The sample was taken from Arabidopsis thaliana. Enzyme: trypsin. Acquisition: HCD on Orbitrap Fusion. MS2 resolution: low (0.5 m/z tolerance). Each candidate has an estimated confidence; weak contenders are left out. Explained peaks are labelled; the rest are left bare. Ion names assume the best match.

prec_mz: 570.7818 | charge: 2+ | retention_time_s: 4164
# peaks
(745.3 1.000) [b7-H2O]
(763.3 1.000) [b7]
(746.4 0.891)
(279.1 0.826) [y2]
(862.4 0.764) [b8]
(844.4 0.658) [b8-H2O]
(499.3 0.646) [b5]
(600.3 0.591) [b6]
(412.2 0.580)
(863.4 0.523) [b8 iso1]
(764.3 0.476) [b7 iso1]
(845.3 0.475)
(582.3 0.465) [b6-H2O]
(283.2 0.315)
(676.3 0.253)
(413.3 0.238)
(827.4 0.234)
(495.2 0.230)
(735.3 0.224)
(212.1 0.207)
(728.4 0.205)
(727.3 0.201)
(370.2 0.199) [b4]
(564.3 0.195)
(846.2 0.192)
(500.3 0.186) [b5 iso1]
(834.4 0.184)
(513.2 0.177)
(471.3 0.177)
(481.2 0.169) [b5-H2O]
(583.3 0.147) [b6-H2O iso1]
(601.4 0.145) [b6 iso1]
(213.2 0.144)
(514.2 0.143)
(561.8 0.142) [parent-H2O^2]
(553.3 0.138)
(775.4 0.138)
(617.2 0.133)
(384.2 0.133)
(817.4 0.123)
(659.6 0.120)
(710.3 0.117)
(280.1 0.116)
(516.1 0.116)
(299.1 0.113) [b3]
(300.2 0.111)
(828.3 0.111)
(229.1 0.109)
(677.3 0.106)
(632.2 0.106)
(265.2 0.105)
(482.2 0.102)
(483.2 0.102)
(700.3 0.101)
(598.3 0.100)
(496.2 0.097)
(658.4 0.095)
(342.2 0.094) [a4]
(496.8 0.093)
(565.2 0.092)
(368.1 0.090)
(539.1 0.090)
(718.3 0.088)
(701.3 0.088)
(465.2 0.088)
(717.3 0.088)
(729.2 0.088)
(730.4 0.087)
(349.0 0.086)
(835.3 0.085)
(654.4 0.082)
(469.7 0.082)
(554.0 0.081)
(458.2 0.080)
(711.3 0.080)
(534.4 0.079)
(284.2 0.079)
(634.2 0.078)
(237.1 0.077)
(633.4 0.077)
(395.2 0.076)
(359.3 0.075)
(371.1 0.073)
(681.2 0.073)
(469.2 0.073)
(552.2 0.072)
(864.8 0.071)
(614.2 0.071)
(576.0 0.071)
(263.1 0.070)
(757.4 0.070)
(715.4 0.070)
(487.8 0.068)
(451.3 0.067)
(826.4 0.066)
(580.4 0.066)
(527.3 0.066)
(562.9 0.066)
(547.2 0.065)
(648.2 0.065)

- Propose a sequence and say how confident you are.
  SPNAETYVIF
How sure: 99%